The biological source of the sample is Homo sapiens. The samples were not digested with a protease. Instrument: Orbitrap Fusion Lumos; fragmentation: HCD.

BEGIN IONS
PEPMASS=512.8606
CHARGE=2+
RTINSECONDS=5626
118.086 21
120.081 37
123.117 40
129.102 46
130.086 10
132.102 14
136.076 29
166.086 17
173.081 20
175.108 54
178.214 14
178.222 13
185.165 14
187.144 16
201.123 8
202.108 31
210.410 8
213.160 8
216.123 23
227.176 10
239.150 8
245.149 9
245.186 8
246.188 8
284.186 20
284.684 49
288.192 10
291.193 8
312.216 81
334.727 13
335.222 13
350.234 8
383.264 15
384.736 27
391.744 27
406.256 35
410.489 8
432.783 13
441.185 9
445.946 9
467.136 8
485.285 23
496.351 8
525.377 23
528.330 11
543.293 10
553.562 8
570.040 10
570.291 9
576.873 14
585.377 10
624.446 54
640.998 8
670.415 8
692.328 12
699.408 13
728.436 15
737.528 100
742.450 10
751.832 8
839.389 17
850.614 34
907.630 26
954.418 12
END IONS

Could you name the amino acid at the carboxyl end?
V (valine).

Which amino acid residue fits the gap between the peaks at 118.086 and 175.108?
Between the peaks lies a gap of 57.022, matching glycine (G), for which the residue mass is 57.021.

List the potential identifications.
1) KLVALVLLGV, probability 99%

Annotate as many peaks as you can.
{"y1": 118.09, "y2": 175.11, "y3": 288.19, "y4-H2O": 383.26, "b5": 525.38, "b6": 624.45, "b7": 737.53, "b8": 850.61, "b9": 907.63}

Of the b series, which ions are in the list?
b5, b6, b7, b8 and b9.

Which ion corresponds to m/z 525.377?
Assignment for m/z 525.377: b5, i.e. the first 5 residues (KLVAL), charge 1+.